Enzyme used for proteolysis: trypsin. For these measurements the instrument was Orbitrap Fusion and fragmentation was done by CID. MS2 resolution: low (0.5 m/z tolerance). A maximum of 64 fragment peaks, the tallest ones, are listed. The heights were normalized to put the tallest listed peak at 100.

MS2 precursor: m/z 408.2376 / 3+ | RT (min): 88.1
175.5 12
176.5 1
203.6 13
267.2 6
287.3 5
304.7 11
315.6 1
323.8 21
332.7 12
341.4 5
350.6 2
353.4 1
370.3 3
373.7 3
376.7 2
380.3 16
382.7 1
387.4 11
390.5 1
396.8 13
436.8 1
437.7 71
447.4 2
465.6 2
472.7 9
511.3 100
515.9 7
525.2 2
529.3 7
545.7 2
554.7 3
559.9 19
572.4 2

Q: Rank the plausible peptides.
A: {"DSFDIIK(+229.16)R": 0.90}

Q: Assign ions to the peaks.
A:
y6++	511.3
y5++	437.7
b2	203.6
y1	175.5
y2++	267.2
y7++	554.7
y7+++	370.3
b7++	525.2

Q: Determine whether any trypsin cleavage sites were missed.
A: 1; cleavage was missed after K7.

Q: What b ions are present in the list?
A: b2 and b7.